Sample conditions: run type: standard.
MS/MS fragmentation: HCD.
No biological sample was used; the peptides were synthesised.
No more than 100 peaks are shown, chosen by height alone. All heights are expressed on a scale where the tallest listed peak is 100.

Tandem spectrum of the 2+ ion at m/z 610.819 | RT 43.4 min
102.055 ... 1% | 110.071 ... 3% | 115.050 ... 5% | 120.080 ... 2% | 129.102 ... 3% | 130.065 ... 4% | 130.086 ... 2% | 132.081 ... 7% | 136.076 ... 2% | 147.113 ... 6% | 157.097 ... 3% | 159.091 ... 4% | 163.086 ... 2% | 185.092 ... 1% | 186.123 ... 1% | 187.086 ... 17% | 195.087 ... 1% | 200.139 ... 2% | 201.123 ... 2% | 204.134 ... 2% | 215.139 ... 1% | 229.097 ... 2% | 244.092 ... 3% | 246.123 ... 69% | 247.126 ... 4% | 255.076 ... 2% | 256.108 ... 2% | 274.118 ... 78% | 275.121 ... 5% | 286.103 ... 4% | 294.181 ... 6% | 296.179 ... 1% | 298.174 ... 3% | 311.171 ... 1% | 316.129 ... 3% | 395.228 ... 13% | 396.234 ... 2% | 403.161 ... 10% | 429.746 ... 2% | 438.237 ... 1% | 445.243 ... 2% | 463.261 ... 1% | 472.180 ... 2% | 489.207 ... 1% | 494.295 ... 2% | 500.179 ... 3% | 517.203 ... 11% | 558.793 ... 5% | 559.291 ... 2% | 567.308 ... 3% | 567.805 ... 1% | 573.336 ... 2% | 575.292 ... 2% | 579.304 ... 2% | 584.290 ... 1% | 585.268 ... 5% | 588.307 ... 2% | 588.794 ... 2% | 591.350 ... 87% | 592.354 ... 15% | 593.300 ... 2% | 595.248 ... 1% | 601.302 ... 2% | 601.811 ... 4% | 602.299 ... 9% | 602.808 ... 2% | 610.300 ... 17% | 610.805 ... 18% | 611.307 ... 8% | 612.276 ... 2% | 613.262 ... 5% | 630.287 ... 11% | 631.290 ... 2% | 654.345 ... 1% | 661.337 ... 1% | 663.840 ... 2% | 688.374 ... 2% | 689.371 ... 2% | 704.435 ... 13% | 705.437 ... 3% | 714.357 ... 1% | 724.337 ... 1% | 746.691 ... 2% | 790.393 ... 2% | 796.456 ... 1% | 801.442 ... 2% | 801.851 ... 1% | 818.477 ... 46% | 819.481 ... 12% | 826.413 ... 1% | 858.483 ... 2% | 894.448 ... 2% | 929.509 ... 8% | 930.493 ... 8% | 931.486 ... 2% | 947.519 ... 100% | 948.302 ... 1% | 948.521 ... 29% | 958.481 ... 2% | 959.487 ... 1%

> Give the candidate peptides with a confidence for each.
- SWENIPVTFK (prob. 99%)

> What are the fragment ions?
102.055	immonium E
120.080	immonium F
129.102	y1-H2O
130.086	y1-NH3
147.113	y1
159.091	immonium W
201.123	internal VT
244.092	internal EN
246.123	a2
247.126	a2 isotope
256.108	b2-H2O
274.118	b2
275.121	b2 isotope
294.181	y2
296.179	y5(2+)
298.174	internal PVT
316.129	internal WE
395.228	y3
396.234	y3 isotope
403.161	b3
445.243	internal PVTF
489.207	a4
494.295	y4
500.179	b4-NH3
517.203	b4
558.793	y9-NH3(2+)
559.291	y9-NH3(2+) isotope
567.308	y9(2+)
567.805	y9(2+) isotope
573.336	y5-H2O
591.350	y5
592.354	y5 isotope
601.811	p-H2O(2+)
602.299	p-NH3(2+)
613.262	b5-NH3
630.287	b5
631.290	b5 isotope
704.435	y6
705.437	y6 isotope
818.477	y7
819.481	y7 isotope
826.413	b7
929.509	y8-H2O
930.493	y8-NH3
947.519	y8
948.521	y8 isotope